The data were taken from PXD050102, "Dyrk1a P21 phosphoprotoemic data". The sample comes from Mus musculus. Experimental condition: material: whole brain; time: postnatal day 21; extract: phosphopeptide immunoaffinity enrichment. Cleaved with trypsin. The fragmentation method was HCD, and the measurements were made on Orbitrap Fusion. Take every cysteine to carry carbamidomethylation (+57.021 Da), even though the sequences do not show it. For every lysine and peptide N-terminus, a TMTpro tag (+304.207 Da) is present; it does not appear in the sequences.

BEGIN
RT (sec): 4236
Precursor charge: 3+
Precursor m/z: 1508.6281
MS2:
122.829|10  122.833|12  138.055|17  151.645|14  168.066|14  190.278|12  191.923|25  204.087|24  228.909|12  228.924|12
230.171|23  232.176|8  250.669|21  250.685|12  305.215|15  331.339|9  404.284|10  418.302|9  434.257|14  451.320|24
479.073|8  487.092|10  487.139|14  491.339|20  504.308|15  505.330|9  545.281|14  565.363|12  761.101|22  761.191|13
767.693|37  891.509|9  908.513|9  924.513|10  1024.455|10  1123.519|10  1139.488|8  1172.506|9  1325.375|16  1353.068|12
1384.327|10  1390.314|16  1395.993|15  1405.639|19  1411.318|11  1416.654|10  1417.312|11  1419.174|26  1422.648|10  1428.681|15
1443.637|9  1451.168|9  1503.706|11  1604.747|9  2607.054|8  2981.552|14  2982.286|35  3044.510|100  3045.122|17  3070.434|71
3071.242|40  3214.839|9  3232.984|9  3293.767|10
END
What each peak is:
  451.32 y1 +K
  565.36 y2 +N
  908.51 y5 +QSQ
  434.26 b1 +E
  1024.46 b6
  1139.49 b7 +D
  305.22 tag ion
Leading candidate: EQAEM[Oxidation]DDADNS[Phospho]EKS[Phospho]VNEENGEVS[Phospho]EDQSQNK
Est. probability: 35%
Other candidates: other, 65%
Neutral mass: 4522.862 Da